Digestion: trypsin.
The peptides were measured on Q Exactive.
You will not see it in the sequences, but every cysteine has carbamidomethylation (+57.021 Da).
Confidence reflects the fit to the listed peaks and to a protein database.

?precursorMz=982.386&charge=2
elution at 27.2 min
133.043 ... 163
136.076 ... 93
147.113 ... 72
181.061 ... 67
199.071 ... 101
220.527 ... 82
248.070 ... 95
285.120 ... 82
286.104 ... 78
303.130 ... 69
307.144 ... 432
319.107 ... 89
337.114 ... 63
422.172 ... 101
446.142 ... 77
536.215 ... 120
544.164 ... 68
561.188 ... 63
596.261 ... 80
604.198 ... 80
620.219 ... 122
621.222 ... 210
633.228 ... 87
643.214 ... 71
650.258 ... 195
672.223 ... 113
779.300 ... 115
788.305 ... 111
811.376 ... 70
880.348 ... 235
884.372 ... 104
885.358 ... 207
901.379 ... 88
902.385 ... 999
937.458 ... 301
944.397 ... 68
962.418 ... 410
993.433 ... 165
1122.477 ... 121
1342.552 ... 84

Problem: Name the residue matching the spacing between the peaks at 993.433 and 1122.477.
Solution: Between the peaks lies a gap of 129.044, matching glutamate (E), for which the residue mass is 129.043.

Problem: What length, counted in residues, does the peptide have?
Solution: Residues: 17.

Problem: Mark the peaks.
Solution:
133.043  imm C(cam)
136.076  imm Y
147.113  y(1)
199.071  b(2)-H2O
286.104  b(3)-H2O
307.144  y(2)
319.107  int CGT
422.172  y(3)
536.215  y(4)
604.198  b(6)-H2O
633.228  y(5)-NH3
650.258  y(5)
779.300  y(6)
880.348  y(7)
993.433  y(8)
1122.477  y(9)
1342.552  y(11)

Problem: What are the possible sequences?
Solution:
* ESSCGTGYELTENNDCK (confidence 99%)